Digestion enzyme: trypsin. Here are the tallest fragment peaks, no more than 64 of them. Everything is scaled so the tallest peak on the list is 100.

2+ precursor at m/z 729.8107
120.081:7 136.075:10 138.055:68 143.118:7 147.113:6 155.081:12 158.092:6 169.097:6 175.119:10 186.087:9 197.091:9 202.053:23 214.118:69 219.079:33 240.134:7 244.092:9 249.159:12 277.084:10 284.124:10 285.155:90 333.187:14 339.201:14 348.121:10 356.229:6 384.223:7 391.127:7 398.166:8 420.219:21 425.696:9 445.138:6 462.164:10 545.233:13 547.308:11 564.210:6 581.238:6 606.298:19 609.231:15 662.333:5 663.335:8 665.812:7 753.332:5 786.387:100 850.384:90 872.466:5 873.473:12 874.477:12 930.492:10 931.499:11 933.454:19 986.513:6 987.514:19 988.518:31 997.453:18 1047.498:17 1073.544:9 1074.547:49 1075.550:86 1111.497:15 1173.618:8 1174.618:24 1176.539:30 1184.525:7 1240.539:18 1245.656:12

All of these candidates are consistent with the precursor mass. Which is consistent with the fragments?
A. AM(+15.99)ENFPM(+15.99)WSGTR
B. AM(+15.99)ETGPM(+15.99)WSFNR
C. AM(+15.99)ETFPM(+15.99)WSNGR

The answer is A. Series b and y, matched ions: 14 for A, 5 for B and 5 for C.

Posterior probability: 0.99
Explained peaks: [(120.081, "immonium F"), (155.081, "b2-CH4SO"), (158.092, "y1-NH3"), (175.119, "y1"), (219.079, "b2"), (284.124, "b3-CH4SO"), (333.187, "y3"), (348.121, "b3"), (391.127, "M(+15.99)EN internal"), (398.166, "b4-CH4SO"), (420.219, "y4"), (425.696, "y7 2+"), (445.138, "b4-NH3"), (462.164, "b4"), (545.233, "b5-CH4SO"), (581.238, "a5"), (606.298, "y5"), (609.231, "b5"), (753.332, "y6"), (786.387, "y7-CH4SO"), (850.384, "y7"), (933.454, "y8-CH4SO"), (997.453, "y8"), (1047.498, "y9-CH4SO"), (1111.497, "y9"), (1176.539, "y10-CH4SO"), (1240.539, "y10")]
Probable co-eluting peptide: VNAVSGGPIDTDALK [z=2] - y1 147.113, b2 214.118, b3 285.155, b4 384.223, y5 547.308, y6 662.333, y8 872.466, y10 986.513, y11 1073.544